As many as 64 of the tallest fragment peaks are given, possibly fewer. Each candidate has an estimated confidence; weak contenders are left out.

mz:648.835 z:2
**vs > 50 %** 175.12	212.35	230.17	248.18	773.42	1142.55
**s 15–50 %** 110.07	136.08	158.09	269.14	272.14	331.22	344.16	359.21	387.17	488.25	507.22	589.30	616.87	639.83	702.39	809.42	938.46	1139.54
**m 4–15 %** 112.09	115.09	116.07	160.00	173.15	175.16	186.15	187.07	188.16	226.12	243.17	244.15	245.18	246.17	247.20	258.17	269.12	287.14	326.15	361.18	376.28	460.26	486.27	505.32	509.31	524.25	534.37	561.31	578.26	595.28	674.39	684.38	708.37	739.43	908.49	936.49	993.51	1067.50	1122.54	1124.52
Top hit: [TMT6plex]-EETIAYGER, confident
Modified residues: a TMT 6/10/11-plex tag on the N-terminus | Chemical formula: C53[13C]4H90N13[15N]O20 | Monoisotopic mass: 1295.6560 Da | Matched intensity: 52% | From protein: Argininosuccinate synthase (argG, Q31SC8) | Position in protein: 155-163 | Taxon: Synechococcus elongatus
Explained peaks: [(112.09, "immonium R-NH3"), (136.08, "immonium Y"), (158.09, "y1-NH3"), (175.12, "y1"), (187.07, "int(GE)"), (230.17, "tag ion"), (287.14, "y2-NH3"), (331.22, "a1"), (344.16, "y3-NH3"), (359.21, "b1"), (361.18, "y3"), (460.26, "a2"), (488.25, "b2"), (507.22, "y4-NH3"), (524.25, "y4"), (561.31, "a3"), (578.26, "y5-NH3"), (589.30, "b3"), (595.28, "y5"), (639.83, "p-H2O^2"), (674.39, "a4"), (684.38, "b4-H2O"), (702.39, "b4"), (708.37, "y6"), (773.42, "b5"), (809.42, "y7"), (908.49, "a6"), (936.49, "b6"), (938.46, "y8"), (993.51, "b7"), (1122.54, "b8")]

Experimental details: Sample source (organism): Synechococcus elongatus PCC 7942 = FACHB-805. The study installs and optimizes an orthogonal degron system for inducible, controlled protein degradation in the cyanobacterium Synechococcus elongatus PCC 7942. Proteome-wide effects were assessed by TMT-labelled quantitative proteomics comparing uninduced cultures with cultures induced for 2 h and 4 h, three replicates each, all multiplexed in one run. Experimental condition: strain: PCC 7942; method: TMT labelling, nanoLC-MS/MS Q Exactive HF-X, HCD DDA; mixed conditions: uninduced, 2 h induced, 4 h induced degron system (3 replicates each). The protease used was trypsin.